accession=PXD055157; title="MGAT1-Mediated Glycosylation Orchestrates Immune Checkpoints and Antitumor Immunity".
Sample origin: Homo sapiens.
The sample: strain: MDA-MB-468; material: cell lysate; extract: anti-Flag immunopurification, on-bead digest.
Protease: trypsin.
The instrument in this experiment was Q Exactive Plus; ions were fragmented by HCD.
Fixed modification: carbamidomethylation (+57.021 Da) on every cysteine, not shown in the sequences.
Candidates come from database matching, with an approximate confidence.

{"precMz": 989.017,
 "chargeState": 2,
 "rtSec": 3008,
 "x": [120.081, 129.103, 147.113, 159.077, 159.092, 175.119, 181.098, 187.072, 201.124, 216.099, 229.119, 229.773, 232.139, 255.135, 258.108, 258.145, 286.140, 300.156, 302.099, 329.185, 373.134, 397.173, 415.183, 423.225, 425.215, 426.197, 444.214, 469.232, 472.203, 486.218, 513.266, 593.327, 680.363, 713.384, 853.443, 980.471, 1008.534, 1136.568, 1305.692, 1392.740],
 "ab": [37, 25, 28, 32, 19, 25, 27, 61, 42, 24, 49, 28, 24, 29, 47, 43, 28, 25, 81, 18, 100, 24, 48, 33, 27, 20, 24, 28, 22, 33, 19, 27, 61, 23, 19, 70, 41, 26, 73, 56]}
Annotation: 120.081 (immonium F), 129.103 (y1-H2O), 147.113 (y1), 159.077 (int(SA)), 187.072 (int(DA)), 201.124 (a2), 216.099 (int(SQ)), 229.119 (b2), 258.108 (int(ADA)), 258.145 (y2-H2O), 286.140 (int(DAV)), 300.156 (b3), 302.099 (int(DAD)), 329.185 (int(SQL)), 373.134 (int(DADA)), 397.173 (b4-H2O), 415.183 (b4), 423.225 (y3), 486.218 (b5), 513.266 (int(PTVSQ)), 593.327 (y5), 680.363 (y6), 1008.534 (y9), 1392.740 (y13)
Putative IDs:
1. LDADAVSPTVSQLSAVFEK | 99%
Elemental formula: C87H141N21O31
Theoretical neutral mass: 1976.0102 Da
Backbone bonds with an ion: 10 of 18
From protein: Neurabin-2 (PPP1R9B, Q96SB3)
Organism: Homo sapiens